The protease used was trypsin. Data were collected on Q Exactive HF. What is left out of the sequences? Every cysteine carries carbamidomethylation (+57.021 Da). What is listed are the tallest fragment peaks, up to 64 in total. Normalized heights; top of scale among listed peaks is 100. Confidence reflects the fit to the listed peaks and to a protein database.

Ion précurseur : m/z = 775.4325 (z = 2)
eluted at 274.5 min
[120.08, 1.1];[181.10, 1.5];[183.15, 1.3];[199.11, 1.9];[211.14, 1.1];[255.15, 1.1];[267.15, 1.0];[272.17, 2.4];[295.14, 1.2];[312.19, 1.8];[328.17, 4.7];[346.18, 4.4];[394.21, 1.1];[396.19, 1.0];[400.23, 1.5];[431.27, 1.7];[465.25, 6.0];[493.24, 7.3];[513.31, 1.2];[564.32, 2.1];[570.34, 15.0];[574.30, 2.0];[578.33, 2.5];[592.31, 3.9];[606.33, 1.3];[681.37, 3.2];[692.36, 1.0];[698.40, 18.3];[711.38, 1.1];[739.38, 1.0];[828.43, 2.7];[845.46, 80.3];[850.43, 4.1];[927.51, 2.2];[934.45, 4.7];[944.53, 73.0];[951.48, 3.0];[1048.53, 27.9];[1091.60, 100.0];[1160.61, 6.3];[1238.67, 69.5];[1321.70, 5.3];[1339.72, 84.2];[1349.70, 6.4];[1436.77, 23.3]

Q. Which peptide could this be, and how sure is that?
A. IPTFFVFQGLQPR - confident

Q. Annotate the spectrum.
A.
ion	m/z
imm(F)	120.08
int. PT-H2O	181.10
a2+	183.15
int. PT	199.11
b2+	211.14
y2-NH3+	255.15
int. FF-CO	267.15
y2+	272.17
int. FF	295.14
b3+	312.19
int. PTF-H2O	328.17
int. PTF	346.18
int. FFV	394.21
int. TFF	396.19
y3+	400.23
int. PTFF	493.24
y4+	513.31
y5+	570.34
a5+	578.33
int. PTFFV	592.31
b5+	606.33
y6-NH3+	681.37
y6+	698.40
int. PTFFVF	739.38
y7-NH3+	828.43
y7+	845.46
y8-NH3+	927.51
y8+	944.53
y9+	1091.60
y10+	1238.67
y11-H2O+	1321.70
y11+	1339.72
y12+	1436.77

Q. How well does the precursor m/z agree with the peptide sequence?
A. That is an error of +3.3 ppm, since the calculated m/z is 775.4299.

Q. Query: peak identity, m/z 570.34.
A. The ion at m/z 570.34 is y5+, corresponding to the last 5 residues (GLQPR), charge 1+.

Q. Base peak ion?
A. For m/z 1091.60, the assignment is y9+: the last 9 residues (FVFQGLQPR), charge 1+.

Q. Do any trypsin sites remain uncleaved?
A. No missed sites.